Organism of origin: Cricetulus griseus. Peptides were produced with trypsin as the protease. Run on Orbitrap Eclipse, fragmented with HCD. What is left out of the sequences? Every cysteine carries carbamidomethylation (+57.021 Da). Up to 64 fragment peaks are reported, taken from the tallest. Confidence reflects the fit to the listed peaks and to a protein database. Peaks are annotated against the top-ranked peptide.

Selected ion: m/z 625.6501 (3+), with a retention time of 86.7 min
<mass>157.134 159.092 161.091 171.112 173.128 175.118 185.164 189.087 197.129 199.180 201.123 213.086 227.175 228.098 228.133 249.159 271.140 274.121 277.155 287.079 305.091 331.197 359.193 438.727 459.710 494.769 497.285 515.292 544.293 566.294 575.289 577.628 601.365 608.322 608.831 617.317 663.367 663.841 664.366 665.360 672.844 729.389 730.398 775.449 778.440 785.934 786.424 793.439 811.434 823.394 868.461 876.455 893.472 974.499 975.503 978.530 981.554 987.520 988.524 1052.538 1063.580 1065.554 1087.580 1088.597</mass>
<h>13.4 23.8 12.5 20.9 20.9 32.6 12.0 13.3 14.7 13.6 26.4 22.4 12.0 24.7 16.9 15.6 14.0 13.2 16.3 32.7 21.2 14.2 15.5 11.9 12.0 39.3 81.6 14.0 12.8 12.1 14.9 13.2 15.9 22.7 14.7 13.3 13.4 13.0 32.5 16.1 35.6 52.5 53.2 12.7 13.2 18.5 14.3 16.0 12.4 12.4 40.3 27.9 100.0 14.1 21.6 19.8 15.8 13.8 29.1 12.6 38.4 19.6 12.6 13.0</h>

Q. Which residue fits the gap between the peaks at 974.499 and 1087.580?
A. gap=113.081; residue=leucine or isoleucine (L/I); residue mass=113.084

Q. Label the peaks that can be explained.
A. y1 = 175.118, b3-H2O = 287.079, b3 = 305.091, y4 = 497.285, y9++ = 544.293, y14+++ = 577.628, y10++ = 608.322, y11-H2O++ = 663.841, y11++ = 672.844, y12++ = 729.389, y13++ = 785.934, y8 = 974.499, y9 = 1087.580

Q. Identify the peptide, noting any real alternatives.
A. GSCLLEQIDSFKPPQR
Confidence: 99%